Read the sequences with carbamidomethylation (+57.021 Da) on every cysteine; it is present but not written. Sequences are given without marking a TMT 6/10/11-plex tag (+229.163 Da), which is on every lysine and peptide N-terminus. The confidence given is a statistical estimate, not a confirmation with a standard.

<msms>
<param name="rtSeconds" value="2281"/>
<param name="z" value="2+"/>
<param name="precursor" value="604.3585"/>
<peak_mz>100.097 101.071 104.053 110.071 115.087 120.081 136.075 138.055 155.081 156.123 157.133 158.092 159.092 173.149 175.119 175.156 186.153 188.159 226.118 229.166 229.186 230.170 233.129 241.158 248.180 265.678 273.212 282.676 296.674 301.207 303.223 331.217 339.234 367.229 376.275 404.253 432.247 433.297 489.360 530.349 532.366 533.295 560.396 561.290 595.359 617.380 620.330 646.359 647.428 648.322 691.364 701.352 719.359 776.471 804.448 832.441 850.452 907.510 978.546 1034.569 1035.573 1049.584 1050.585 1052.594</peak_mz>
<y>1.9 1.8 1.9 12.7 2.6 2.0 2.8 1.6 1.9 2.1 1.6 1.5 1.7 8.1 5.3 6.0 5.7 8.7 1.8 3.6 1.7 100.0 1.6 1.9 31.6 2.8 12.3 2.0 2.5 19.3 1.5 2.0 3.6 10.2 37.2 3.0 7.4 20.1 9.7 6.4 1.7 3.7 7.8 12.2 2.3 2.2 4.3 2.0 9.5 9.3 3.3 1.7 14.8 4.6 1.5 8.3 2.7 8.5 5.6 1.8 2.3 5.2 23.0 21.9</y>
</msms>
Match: AMESAIK (high)
PTMs: only the fixed ones | Precursor error: -1.9 ppm | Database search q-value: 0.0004 | Protein's organism: Oreochromis niloticus | Precursor neutral mass: 1206.702 Da | Stretches of unproven order: none
Annotated peaks: 104.053 is M immonium, 230.170 is whole tag, 273.212 is a1, 301.207 is b1, 376.275 is y1, 404.253 is a2, 432.247 is b2, 489.360 is y2, 533.295 is a3, 560.396 is y3, 561.290 is b3, 595.359 is precursor-H2O++, 620.330 is a4, 647.428 is y4, 648.322 is b4, 691.364 is a5, 701.352 is b5-H2O, 719.359 is b5, 776.471 is y5, 804.448 is a6, 832.441 is b6, 907.510 is y6

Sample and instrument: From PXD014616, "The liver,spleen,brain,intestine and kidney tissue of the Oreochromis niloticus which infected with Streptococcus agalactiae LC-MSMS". The sample analysed here came from Oreochromis niloticus niloticus. Tissue lysis in urea/SDS, reduction, alkylation, trypsin digestion, TMT labelling, pooling, high-pH reversed-phase fractionation, then nanoLC C18 with Q Exactive MS/MS (m/z 350-1300). Recorded for this sample: fraction: 10. For digestion, trypsin was used. Instrument: Q Exactive (fragmentation by HCD).